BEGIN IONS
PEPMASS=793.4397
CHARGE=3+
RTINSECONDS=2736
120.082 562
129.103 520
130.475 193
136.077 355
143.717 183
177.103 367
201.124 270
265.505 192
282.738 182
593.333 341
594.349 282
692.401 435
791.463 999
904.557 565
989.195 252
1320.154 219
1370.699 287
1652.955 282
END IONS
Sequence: VKELGYALNDEELLVVFEAVK
ID confidence: 0.60
Other contenders: anything else (0.40)
Neutral mass: 2377.297 Da
What each peak is: 120.082 imm(F), 129.103 y1-H2O, 136.077 imm(Y), 593.333 y5, 692.401 y6, 791.463 y7, 904.557 y8

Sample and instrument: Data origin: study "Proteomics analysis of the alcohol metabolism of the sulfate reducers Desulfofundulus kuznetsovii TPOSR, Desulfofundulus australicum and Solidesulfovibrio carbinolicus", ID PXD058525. Experimental condition: material: cells; genotype: wild type; treatment: electron donor: ethanol; dose: 20 mM; medium: sulfate basal medium with cobalt and vitamin B12; time: mid-exponential phase. The digestion used trypsin. Mass spectrometer: Orbitrap Exploris 480. Fragmentation method: HCD.